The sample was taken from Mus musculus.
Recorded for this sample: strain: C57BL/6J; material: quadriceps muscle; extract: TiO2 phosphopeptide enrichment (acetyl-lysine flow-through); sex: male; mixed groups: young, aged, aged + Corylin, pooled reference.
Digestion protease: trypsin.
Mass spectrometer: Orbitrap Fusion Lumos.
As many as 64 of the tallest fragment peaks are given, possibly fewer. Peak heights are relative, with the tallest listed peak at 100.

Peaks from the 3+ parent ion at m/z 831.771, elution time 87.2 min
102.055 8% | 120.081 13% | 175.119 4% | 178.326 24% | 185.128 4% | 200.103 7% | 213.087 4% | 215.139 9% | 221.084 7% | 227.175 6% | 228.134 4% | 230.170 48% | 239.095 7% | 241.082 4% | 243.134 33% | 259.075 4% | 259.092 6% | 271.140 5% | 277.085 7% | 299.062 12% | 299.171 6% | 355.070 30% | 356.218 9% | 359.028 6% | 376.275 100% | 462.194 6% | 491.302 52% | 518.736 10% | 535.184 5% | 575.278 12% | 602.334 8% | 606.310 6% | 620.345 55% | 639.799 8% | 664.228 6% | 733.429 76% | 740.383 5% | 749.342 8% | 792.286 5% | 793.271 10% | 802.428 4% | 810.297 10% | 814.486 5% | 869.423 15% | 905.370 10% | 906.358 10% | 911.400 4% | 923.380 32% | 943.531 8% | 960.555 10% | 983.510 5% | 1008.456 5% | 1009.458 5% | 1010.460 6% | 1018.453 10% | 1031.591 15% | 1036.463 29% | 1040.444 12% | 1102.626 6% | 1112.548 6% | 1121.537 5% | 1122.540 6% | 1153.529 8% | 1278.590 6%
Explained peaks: 102.055 = imm(E) | 120.081 = imm(F) | 185.128 = internal LA | 200.103 = internal AQ | 215.139 = internal EL-CO | 227.175 = internal LI | 228.134 = internal QV | 230.170 = intact tag | 241.082 = internal EE-H2O | 243.134 = internal EL | 259.075 = internal EM(ox)-H2O | 259.092 = internal EE | 271.140 = internal AAQ | 277.085 = internal EM(ox) | 299.171 = internal AQV | 356.218 = internal ELI | 376.275 = y1 | 491.302 = y2 | 535.184 = b4-NH3 | 602.334 = y3-H2O | 620.345 = y3 | 664.228 = b5-NH3 | 733.429 = y4 | 792.286 = b6-H2O | 793.271 = b6-NH3 | 810.297 = b6 | 814.486 = y5-H2O | 905.370 = b7-H2O | 906.358 = b7-NH3 | 923.380 = b7 | 943.531 = y6-NH3 | 960.555 = y6 | 1018.453 = b8-H2O | 1031.591 = y7 | 1036.463 = b8 | 1102.626 = y8 | 1278.590 = b10
Top candidate: QFEM(ox)EELILELAAQVLEDK(tmt)
Match probability: 0.99
Modified residues: oxidation on M4 and a TMT 6/10/11-plex tag on K19
Chemical formula: C108[13C]4H182N23[15N]O37S
Calculated mass: 2492.2923 Da
Matched intensity: 73%
Backbone bonds with an ion: 11 of 18
From protein: Calsequestrin-1 (Casq1, O09165)
Organism: Mus musculus
Neutral mass: 2492.291 Da
Order not shown by the fragments: Q1-E6, L9-E10, Q14-V15